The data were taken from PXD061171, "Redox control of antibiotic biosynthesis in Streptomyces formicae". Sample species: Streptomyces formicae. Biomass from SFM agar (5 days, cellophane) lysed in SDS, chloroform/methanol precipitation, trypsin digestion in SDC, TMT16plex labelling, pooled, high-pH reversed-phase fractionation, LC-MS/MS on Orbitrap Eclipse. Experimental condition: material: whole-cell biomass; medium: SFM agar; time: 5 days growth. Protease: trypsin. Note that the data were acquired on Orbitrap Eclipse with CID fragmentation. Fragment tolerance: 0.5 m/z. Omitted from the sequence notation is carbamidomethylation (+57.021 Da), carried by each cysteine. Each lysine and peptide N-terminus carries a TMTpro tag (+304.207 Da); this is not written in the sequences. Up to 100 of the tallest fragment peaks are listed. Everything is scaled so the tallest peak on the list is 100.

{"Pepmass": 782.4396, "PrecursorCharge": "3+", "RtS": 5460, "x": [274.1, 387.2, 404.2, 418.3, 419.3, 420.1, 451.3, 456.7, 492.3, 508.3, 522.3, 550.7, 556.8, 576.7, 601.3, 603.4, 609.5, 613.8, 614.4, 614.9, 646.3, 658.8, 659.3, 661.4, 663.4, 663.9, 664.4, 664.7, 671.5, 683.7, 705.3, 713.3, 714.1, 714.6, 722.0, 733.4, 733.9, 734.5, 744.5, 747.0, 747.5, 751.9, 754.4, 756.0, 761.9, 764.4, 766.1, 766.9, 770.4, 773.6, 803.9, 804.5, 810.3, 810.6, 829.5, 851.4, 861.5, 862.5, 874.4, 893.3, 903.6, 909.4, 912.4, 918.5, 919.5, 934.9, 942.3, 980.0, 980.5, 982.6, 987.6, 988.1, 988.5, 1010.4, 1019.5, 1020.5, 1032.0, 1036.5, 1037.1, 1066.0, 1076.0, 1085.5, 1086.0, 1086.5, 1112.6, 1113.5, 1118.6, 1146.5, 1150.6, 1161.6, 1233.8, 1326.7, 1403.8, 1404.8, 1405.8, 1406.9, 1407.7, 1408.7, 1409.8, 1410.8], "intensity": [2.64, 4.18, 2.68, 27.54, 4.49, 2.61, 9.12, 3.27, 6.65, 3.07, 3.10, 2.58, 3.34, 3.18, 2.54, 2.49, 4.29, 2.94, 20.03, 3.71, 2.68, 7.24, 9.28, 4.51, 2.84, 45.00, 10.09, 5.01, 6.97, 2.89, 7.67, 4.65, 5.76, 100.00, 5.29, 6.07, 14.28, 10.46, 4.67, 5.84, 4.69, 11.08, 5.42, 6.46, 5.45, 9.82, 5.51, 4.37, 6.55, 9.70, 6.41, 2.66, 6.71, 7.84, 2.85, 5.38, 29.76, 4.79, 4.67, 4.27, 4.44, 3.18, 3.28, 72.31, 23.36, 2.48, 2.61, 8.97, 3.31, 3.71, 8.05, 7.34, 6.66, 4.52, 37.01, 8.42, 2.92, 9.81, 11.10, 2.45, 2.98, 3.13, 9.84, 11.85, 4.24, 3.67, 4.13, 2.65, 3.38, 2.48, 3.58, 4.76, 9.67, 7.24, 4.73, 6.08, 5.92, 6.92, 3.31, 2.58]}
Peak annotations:
274.1  y2
387.2  y3
418.3  b1
419.3  b1 isotope
601.3  y5
614.4  b9++
663.9  b10++
671.5  b4
714.6  b11++
733.9  b12-H2O++
764.4  y6
861.5  y7
862.5  y7 isotope
918.5  y8
919.5  y8 isotope
980.0  b16++
1019.5  y9
1020.5  y9 isotope
1037.1  b17++
1086.5  b18++
1112.6  b8
1113.5  b8 isotope
1118.6  y10
1326.7  b10
Call: IPGVIQAEDVTGPYDVIVR
Match confidence: near certain, 99%
Modified residues: only the fixed ones | Molecular formula: C100[13C]7H174N24[15N]2O32 | Theoretical neutral mass: 2344.2963 Da | Matched intensity: 54% | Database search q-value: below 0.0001 | Neutral mass: 2344.297 Da